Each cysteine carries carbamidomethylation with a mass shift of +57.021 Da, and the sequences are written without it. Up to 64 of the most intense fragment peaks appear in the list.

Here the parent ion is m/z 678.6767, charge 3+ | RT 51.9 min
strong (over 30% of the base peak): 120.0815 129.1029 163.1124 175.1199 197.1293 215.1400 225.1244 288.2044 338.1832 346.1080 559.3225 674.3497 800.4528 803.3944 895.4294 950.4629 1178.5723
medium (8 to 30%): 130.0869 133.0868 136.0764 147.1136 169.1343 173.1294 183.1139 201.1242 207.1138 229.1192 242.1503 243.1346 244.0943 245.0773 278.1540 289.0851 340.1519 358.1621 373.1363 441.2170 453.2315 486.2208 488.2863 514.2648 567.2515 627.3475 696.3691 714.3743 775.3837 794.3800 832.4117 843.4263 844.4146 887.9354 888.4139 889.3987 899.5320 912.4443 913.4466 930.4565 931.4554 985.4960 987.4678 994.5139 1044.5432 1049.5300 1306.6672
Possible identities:
1. [+42.0106]-VTQDELKEVFEDAAEIR 0.90
Modifications: acetylation on the N-terminus | Elemental formula: C88H140N22O33 | Monoisotopic mass: 2032.9953 Da | Matched intensity: 50% | Backbone bonds with an ion: 13 of 16 | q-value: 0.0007 | From protein: Nucleolin (NCL, P19338) | Observed mass: 2033.008 Da | Order not fixed by the main ion series: V1-T2, E5-L6, A14-E15
Ions assigned: {"imm(F)": 120.0815, "y1": 175.1199, "internal EV-CO": 201.1242, "a2": 215.1400, "b2-H2O": 225.1244, "internal EV": 229.1192, "b2": 243.1346, "internal QD": 244.0943, "internal DE": 245.0773, "y2": 288.2044, "internal DEL-H2O": 340.1519, "internal DEL": 358.1621, "internal QDE": 373.1363, "b4": 486.2208, "y4": 488.2863, "y5": 559.3225, "y6": 674.3497, "y7": 803.3944, "y14 2+": 832.4117, "y15-NH3 2+": 887.9354, "b16 2+": 930.4565, "y8": 950.4629, "b8": 985.4960, "y9": 1049.5300, "y10": 1178.5723, "y11": 1306.6672}

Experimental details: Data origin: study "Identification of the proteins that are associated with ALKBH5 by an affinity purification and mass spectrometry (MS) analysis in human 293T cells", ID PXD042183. Sample source (organism): Homo sapiens. Sample conditions: strain: HEK293T; material: nuclear extract; genotype: overexpression of HA-tagged ALKBH5; treatment: anti-HA affinity purification (bait HA-ALKBH5); medium: DMEM with 10% fetal bovine serum; extract: anti-HA immunoprecipitate, in-gel. Protease used: trypsin. Acquired on Q Exactive with HCD.